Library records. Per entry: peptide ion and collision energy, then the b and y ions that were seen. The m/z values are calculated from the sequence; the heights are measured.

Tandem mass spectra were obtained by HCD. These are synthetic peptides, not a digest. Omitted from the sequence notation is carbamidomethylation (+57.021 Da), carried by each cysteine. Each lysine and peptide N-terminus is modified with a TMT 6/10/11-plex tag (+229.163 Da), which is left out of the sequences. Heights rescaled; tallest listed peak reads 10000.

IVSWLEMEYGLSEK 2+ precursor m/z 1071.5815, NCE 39
343.2543 <10000> [b1] | 376.2757 <5400> [y1] | 442.3227 <6099> [b2] | 505.3183 <2000> [y2] | 529.3547 <5801> [b3] | 592.3503 <3999> [y3] | 705.4344 <1000> [y4] | 715.4340 <2700> [b4] | 762.4559 <2700> [y5] | 828.5181 <2200> [b5]
925.5192 <2200> [y6] | 957.5607 <2500> [b6] | 1054.5618 <1000> [y7] | 1088.6012 <800> [b7] | 1185.6023 <1200> [y8] | 1217.6438 <1000> [b8] | 1314.6449 <800> [y9] | 1380.7070 <200> [b9] | 1427.7290 <500> [y10] | 1437.7285 <300> [b10]
1550.8126 <100> [b11] | 1613.8082 <200> [y11] | 1700.8403 <200> [y12] | 1799.9087 <100> [y13]

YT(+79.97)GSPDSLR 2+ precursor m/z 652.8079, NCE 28
175.1190 <3000> [y1] | 288.2030 <500> [y2] | 375.2350 <9502> [y3] | 393.2336 <1899> [b1] | 490.2620 <200> [y4] | 574.2476 <3601> [b2] | 587.3148 <3899> [y5] | 631.2690 <200> [b3] | 674.3468 <700> [y6] | 718.3010 <2200> [b4]
731.3682 <10000> [y7] | 912.3823 <300> [y8] | 930.3807 <2700> [b6] | 1017.4128 <200> [b7] | 1130.4968 <200> [b8]

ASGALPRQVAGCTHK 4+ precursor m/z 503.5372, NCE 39
257.1710 <5400> [y2(2+)] | 301.2073 <500> [b1] | 307.6948 <1400> [y3(2+)] | 376.2757 <10000> [y1] | 387.7101 <300> [y4(2+)] | 388.2393 <100> [b2] | 416.2209 <500> [y5(2+)] | 441.7716 <800> [b7(2+)] | 445.2608 <800> [b3] | 451.7394 <500> [y6(2+)]
461.5890 <200> [y10(3+)] | 501.2736 <300> [y7(2+)] | 505.8009 <1899> [b8(2+)] | 513.3347 <5098> [y2] | 516.2979 <4099> [b4] | 545.9578 <200> [b14(3+)] | 555.3351 <2200> [b9(2+)] | 565.3029 <300> [y8(2+)] | 570.9805 <500> [y14(3+)] | 590.8536 <2000> [b10(2+)]
614.3823 <1100> [y3] | 619.3644 <5601> [b11(2+)] | 629.3820 <1899> [b5] | 691.8798 <700> [y10(2+)] | 699.3797 <2400> [b12(2+)] | 748.4219 <100> [y11(2+)] | 749.9035 <1600> [b13(2+)] | 774.4130 <100> [y4] | 783.9404 <100> [y12(2+)] | 812.4512 <200> [y13(2+)]
818.4330 <100> [b14(2+)] | 831.4344 <300> [y5] | 855.9672 <600> [y14(2+)] | 902.4716 <200> [y6]

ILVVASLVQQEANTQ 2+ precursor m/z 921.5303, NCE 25
147.0764 <2696> [y1] | 248.1241 <6517> [y2] | 343.2543 <1123> [b1] | 362.1670 <3033> [y3] | 433.2041 <1798> [y4] | 456.3383 <1461> [b2] | 555.4067 <3033> [b3] | 562.2467 <1236> [y5] | 654.4752 <3596> [b4] | 690.3053 <1348> [y6]
725.5123 <3483> [b5] | 812.5443 <2809> [b6] | 818.3639 <1685> [y7] | 917.4323 <449> [y8] | 925.6284 <3708> [b7] | 1024.6968 <10000> [b8] | 1152.7554 <4268> [b9] | 1188.5854 <112> [y11] | 1280.8140 <2359> [b10] | 1409.8566 <3371> [b11]
1480.8937 <3258> [b12] | 1594.9365 <1123> [b13]

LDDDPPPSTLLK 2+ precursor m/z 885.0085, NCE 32
343.2543 <500> [b1] | 376.2757 <1000> [y1] | 458.2812 <800> [b2] | 489.3598 <600> [y2] | 492.8182 <300> [y7(2+)] | 541.3445 <400> [y8(2+)] | 573.3082 <2000> [b3] | 602.4438 <300> [y3] | 688.3351 <10000> [b4] | 703.4915 <200> [y4]
785.3879 <400> [b5] | 887.5764 <900> [y6] | 984.6291 <1400> [y7] | 1081.6819 <7300> [y8] | 1196.7089 <400> [y9] | 1311.7357 <100> [y10] | 1393.7412 <100> [b11] | 1426.7627 <100> [y11]

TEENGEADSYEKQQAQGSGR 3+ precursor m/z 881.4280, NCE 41
175.1190 <5698> [y1] | 232.1404 <1801> [y2] | 319.1725 <1801> [y3] | 331.2179 <7300> [b1] | 376.1939 <5200> [y4] | 460.2605 <9199> [b2] | 504.2525 <3701> [y5] | 575.2896 <5098> [y6] | 589.3031 <7500> [b3] | 594.8359 <3899> [y9(2+)]
659.3572 <1700> [y10(2+)] | 703.3460 <8599> [b4] | 760.3675 <4600> [b5] | 784.4050 <10000> [y12(2+)] | 831.4067 <4299> [y8] | 877.4370 <1700> [y14(2+)] | 889.4100 <5898> [b6] | 906.4386 <1400> [b12(2+)] | 960.4471 <2200> [b7] | 970.4690 <2500> [y16(2+)]
1027.4905 <1200> [y17(2+)] | 1075.4741 <7500> [b8] | 1162.5558 <1000> [b17(2+)] | 1188.6647 <1801> [y9] | 1234.5825 <1400> [b19(2+)]